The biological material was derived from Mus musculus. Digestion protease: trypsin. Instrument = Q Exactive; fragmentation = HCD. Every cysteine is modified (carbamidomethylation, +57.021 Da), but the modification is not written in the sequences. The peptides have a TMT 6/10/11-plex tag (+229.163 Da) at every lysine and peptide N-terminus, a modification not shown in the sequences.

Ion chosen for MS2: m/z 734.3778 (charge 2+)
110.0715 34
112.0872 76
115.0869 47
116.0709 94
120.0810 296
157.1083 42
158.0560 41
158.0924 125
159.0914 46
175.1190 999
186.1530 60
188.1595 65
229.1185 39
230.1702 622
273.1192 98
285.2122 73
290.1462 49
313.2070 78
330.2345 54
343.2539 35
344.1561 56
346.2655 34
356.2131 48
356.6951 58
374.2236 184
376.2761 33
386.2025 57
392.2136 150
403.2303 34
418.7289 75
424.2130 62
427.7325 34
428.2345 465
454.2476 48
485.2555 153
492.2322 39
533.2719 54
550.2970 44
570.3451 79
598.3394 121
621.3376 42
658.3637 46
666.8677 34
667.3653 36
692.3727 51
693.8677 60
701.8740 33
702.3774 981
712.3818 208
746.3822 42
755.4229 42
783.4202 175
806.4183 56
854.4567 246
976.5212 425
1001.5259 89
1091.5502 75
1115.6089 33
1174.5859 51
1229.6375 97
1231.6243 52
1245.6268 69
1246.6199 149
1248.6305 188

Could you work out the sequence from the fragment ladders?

The neutral mass is 1466.741 Da for the 2+ precursor at m/z 734.3778.

y ladder as read from the C-terminus, with water plus a proton (19.018) as the base:
y1 175.1190: +156.1012 = R
y2 290.1462: +115.0272 = D
y3 403.2303: +113.0841 = L/I
y4 550.2970: +147.0667 = F
y5 621.3376: +71.0406 = A
y6 692.3727: +71.0351 = A
y7 806.4183: +114.0456 = N
y9 976.5212: +170.1029 = possibly A + V, or G + L/I
y10 1091.5502: +115.0290 = D
MH+ - last y ion: 376.20 = M(+15.99) with the terminal +229.16

Sequence with mass gaps: M(+15.99)D[gap 170.1029]NAAFLDR. L is written for L/I.

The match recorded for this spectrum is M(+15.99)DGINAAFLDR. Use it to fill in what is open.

170.1029 = GI (calculated 170.106)
Whole peptide: calculated 1466.739 Da, measured 1466.741.

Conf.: secure
Peak identities: {"175.1190": "y1", "290.1462": "y2", "403.2303": "y3", "550.2970": "y4", "621.3376": "y5", "692.3727": "y6", "806.4183": "y7", "976.5212": "y9", "1091.5502": "y10", "492.2322": "b2", "157.1083": "y1-H2O", "158.0924": "y1-NH3", "273.1192": "y2-NH3", "386.2025": "y3-NH3", "533.2719": "y4-NH3", "428.2345": "b2-CH4SO", "485.2555": "b3-CH4SO", "598.3394": "b4-CH4SO", "712.3818": "b5-CH4SO", "783.4202": "b6-CH4SO", "854.4567": "b7-CH4SO", "1001.5259": "b8-CH4SO", "1229.6375": "b10-CH4SO", "702.3774": "p-CH4SO++", "112.0872": "R-NH3 immonium", "120.0810": "F immonium", "230.1702": "cleaved tag"}